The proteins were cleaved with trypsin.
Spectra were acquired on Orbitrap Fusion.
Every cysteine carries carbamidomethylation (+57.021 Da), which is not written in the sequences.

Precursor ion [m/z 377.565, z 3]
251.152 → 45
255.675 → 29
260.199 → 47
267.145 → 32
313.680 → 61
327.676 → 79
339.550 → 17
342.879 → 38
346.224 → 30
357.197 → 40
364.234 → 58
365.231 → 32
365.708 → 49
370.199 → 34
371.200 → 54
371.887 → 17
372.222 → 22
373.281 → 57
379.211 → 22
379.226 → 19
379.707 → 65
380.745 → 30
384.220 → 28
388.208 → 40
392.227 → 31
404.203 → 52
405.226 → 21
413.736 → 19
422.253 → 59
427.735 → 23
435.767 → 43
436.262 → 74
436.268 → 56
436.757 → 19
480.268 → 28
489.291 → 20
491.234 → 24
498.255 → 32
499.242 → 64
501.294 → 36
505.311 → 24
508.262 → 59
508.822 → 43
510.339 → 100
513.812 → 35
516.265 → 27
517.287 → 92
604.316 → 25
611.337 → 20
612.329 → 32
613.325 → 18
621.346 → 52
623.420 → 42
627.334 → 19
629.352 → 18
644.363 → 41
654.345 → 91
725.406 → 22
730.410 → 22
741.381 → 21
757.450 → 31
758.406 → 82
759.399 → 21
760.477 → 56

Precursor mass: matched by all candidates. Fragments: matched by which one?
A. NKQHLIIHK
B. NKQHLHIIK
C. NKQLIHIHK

Option B: NKQHLHIIK.

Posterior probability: 99%
Annotated peaks:
255.675,y4^2
260.199,y2
339.550,y8^3
364.234,internal LHI
371.200,b3
371.887,parent-NH3^3
372.222,parent-NH3^3 iso1
373.281,y3
379.211,internal QHL
379.707,b6^2
380.745,y6^2
388.208,internal HLH
427.735,b7-NH3^2
436.262,y7-NH3^2
480.268,a4
491.234,b4-NH3
501.294,internal HLHI
508.262,b4
508.822,y8^2
510.339,y4
516.265,internal QHLH
604.316,b5-NH3
621.346,b5
623.420,y5
730.410,a6
741.381,b6-NH3
758.406,b6
760.477,y6